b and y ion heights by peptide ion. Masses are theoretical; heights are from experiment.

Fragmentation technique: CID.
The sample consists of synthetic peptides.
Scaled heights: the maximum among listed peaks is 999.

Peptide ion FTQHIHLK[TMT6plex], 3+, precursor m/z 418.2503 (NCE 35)
245.184 (40) = y2^2
249.123 (220) = b2
313.713 (220) = y3^2
370.255 (320) = y4^2
376.276 (350) = y1
377.182 (120) = b3
382.696 (220) = b6^2
438.784 (519) = y5^2
489.360 (330) = y2
502.814 (999) = y6^2
514.241 (150) = b4
553.338 (929) = y7^2
626.419 (100) = y3
627.325 (100) = b5
739.503 (30) = y4
764.384 (40) = b6

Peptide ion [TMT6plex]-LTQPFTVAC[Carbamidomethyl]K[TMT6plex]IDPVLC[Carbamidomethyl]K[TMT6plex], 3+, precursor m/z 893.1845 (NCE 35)
343.254 (80) = b1
374.733 (10) = y4^2
376.276 (120) = y1
444.302 (50) = b2
536.306 (70) = y2
572.361 (110) = b3
649.390 (130) = y3
715.944 (70) = y8^2
748.459 (30) = y4
795.959 (180) = y9^2
802.965 (90) = b10^2
816.482 (30) = b5
831.478 (160) = y10^2
845.512 (709) = y5
859.507 (300) = b11^2
881.012 (70) = y11^2
917.021 (999) = b12^2
917.529 (729) = b6
931.536 (60) = y12^2
960.539 (80) = y6
965.547 (20) = b13^2
1005.070 (100) = y13^2
1015.081 (60) = b14^2
1016.598 (50) = b7
1053.596 (110) = y14^2
1071.624 (60) = b15^2
1073.623 (20) = y7
1087.635 (50) = b8
1117.626 (80) = y15^2
1151.639 (50) = b16^2
1168.150 (180) = y16^2
1247.666 (20) = b9
1661.948 (20) = y10

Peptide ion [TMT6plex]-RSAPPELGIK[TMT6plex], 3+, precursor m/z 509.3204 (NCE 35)
193.639 (40) = b1^2
237.155 (50) = b2^2
245.184 (20) = y2^2
272.674 (60) = b3^2
321.200 (150) = b4^2
330.236 (20) = y4^2
369.727 (190) = b5^2
376.276 (589) = y1
386.271 (20) = b1
434.248 (999) = b6^2
443.284 (40) = y6^2
473.303 (50) = b2
489.360 (270) = y2
490.790 (779) = b7^2
491.810 (370) = y7^2
519.301 (300) = b8^2
527.329 (150) = y8^2
544.340 (110) = b3
546.381 (869) = y3
575.843 (240) = b9^2
641.393 (10) = b4
659.465 (350) = y4
788.508 (50) = y5
867.489 (170) = b6
885.561 (60) = y6
980.573 (20) = b7
982.613 (40) = y7
1037.594 (50) = b8
1053.651 (20) = y8

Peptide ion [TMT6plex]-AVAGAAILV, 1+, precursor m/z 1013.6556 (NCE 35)
301.207 (20) = b1
400.276 (80) = b2
471.313 (80) = b3
528.334 (80) = b4
599.371 (210) = b5
670.409 (569) = b6
713.456 (10) = y8
783.493 (999) = b7
896.577 (829) = b8

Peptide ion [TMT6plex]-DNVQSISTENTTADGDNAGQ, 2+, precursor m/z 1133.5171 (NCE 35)
345.197 (30) = b1
389.178 (10) = y4
459.240 (20) = b2
504.205 (20) = y5
558.308 (50) = b3
561.226 (30) = y6
676.253 (100) = y7
686.367 (190) = b4
747.290 (80) = y8
773.399 (120) = b5
848.338 (70) = y9
886.483 (999) = b6
949.386 (80) = y10
973.515 (190) = b7
1063.429 (300) = y11
1074.563 (170) = b8
1192.471 (70) = y12
1203.605 (460) = b9
1293.519 (100) = y13
1317.648 (140) = b10
1380.551 (739) = y14
1418.696 (110) = b11
1493.635 (30) = y15
1519.744 (120) = b12
1580.667 (100) = y16
1590.781 (170) = b13
1705.808 (70) = b14
1708.726 (30) = y17
1762.829 (10) = b15
1807.794 (10) = y18
1877.856 (10) = b16
1921.837 (10) = y19
1991.899 (10) = b17

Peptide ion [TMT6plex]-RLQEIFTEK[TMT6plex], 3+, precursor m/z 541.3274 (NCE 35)
193.639 (33) = b1^2
250.181 (22) = b2^2
303.687 (33) = y3^2
314.211 (87) = b3^2
376.276 (489) = y1
377.221 (109) = y4^2
378.732 (999) = b4^2
386.271 (43) = b1
433.763 (11) = y5^2
435.274 (369) = b5^2
498.284 (33) = y6^2
499.355 (54) = b2
505.318 (478) = y2
508.808 (456) = b6^2
559.332 (185) = b7^2
562.313 (22) = y7^2
606.366 (706) = y3
623.853 (348) = b8^2
627.414 (33) = b3
753.434 (554) = y4
756.457 (109) = b4
866.518 (141) = y5
869.541 (152) = b5
995.561 (11) = y6
1016.609 (76) = b6
1236.704 (22) = y8
1246.699 (22) = b8

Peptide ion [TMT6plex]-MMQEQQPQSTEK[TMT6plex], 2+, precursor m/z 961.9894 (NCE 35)
361.211 (21) = b1
376.276 (147) = y1
459.758 (53) = y6^2
492.251 (42) = b2
505.318 (53) = y2
523.788 (11) = y7^2
587.817 (32) = y8^2
606.366 (63) = y3
620.310 (84) = b3
652.338 (21) = y9^2
693.398 (95) = y4
716.367 (999) = y10^2
749.352 (210) = b4
781.888 (21) = y11^2
821.457 (21) = y5
877.411 (200) = b5
918.509 (852) = y6
1005.469 (484) = b6
1046.568 (53) = y7
1102.522 (32) = b7
1174.627 (84) = y8
1230.581 (95) = b8
1303.669 (84) = y9
1317.613 (63) = b9
1431.728 (32) = y10
1547.703 (95) = b11
1562.768 (11) = y11

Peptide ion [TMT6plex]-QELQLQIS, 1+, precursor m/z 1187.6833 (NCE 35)
358.229 (20) = b1
487.271 (110) = b2
600.355 (140) = b3
728.414 (420) = b4
841.498 (410) = b5
969.557 (999) = b6
1082.641 (989) = b7

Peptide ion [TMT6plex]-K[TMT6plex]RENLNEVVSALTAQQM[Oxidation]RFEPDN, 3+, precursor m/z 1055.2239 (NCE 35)
345.140 (95) = y3
436.790 (24) = b3^2
587.428 (48) = b1
607.375 (71) = b6^2
671.896 (357) = b7^2
721.430 (214) = b8^2
743.529 (24) = b2
770.964 (357) = b9^2
777.353 (71) = y6
814.480 (214) = b10^2
849.999 (476) = b11^2
861.909 (48) = y15^2
872.572 (48) = b3
906.541 (357) = b12^2
911.444 (24) = y16^2
924.388 (143) = y7
957.065 (238) = b13^2
975.965 (143) = y17^2
986.615 (48) = b4
992.583 (262) = b14^2
1032.986 (48) = y18^2
1056.613 (48) = b15^2
1099.699 (48) = b5
1120.642 (119) = b16^2
1180.505 (71) = y9
1194.160 (71) = b17^2
1213.742 (24) = b6
1251.542 (95) = y10
1272.210 (95) = b18^2
1289.122 (48) = y22^2
1342.784 (24) = b7
1345.744 (119) = b19^2
1352.590 (95) = y11
1410.266 (999) = b20^2
1441.853 (24) = b8
1458.792 (48) = b21^2
1465.674 (48) = y12
1540.921 (48) = b9
1623.743 (48) = y14

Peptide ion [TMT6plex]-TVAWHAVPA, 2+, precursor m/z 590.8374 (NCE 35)
187.108 (40) = y2
286.176 (10) = y3
412.734 (80) = b5^2
448.253 (480) = b6^2
497.787 (999) = b7^2
546.314 (30) = b8^2
687.403 (10) = b4
824.462 (10) = b5
895.499 (30) = b6
994.567 (170) = b7